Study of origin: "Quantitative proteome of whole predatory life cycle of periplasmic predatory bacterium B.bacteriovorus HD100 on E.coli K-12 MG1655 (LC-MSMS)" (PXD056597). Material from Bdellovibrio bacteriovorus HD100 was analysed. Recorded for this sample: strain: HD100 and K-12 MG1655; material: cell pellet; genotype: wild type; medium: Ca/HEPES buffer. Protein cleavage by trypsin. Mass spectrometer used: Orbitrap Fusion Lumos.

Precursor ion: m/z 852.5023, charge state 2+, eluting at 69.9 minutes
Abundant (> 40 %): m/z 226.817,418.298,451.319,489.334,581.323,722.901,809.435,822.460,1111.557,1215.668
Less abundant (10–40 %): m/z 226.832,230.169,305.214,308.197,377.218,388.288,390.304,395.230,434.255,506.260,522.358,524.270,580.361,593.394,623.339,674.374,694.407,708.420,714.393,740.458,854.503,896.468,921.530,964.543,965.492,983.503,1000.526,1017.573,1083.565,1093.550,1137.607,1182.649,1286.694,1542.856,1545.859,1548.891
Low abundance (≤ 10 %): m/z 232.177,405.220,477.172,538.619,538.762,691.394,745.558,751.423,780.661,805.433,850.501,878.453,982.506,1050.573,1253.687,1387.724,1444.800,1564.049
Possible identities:
  [TMTpro]-LAPTYNFAAK[TMTpro] | 99%
Calculated mass: 1702.9903 Da
Matched intensity: 31%
Assigned peaks:
305.214 whole tag
390.304 a(1)
418.298 b(1)
451.319 y(1)
489.334 b(2)
522.358 y(2)
593.394 y(3)
740.458 y(4)
850.501 b(5)
854.503 y(5)
964.543 b(6)
1017.573 y(6)
1182.649 b(8)
1215.668 y(8)
1253.687 b(9)
1286.694 y(9)
Probably mixed in: [TMTpro]-EFIDSSQPPLSEVNQEK[TMTpro], 3+, precursor 852.45. Ions: y(2) 580.361, b(2) 581.323, b(3) 694.407, y(3) 708.420, b(4) 809.435, y(4) 822.460, b(5) 896.468, y(5) 921.530, b(6) 983.503, y(6) 1050.573, b(7) 1111.557, y(7) 1137.607, y(10) 1444.800